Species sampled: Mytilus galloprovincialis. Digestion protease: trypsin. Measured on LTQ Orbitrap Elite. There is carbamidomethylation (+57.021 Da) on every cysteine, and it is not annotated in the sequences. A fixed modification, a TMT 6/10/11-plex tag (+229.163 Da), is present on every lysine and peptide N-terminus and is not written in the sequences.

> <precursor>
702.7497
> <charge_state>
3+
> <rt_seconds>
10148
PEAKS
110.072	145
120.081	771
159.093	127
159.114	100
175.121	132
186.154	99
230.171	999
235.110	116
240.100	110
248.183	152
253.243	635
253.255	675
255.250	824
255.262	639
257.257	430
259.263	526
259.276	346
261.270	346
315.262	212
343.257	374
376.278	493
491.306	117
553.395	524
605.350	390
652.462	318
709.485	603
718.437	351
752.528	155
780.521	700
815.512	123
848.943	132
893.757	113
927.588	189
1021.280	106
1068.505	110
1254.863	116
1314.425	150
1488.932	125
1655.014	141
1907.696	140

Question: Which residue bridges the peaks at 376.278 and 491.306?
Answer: Taking the difference yields 115.028, in agreement with aspartate (D), residue mass 115.027.

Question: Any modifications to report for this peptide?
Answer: No.

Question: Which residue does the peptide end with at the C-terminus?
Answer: K (lysine).

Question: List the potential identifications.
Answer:
* IPLVGAFSTSSVLNDK	99%

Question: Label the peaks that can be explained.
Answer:
| m/z | ion |
|---|---|
| 120.081 | imm. F |
| 230.171 | intact tag |
| 315.262 | a1 |
| 343.257 | b1 |
| 376.278 | y1 |
| 491.306 | y2 |
| 553.395 | b3 |
| 605.350 | y3 |
| 652.462 | b4 |
| 709.485 | b5 |
| 718.437 | y4 |
| 752.528 | a6 |
| 780.521 | b6 |
| 927.588 | b7 |

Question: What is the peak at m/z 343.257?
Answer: The peak at m/z 343.257 is assigned to b1, which represents the first residue (I), charge 1+.

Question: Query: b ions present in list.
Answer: b1, b3, b4, b5, b6 and b7.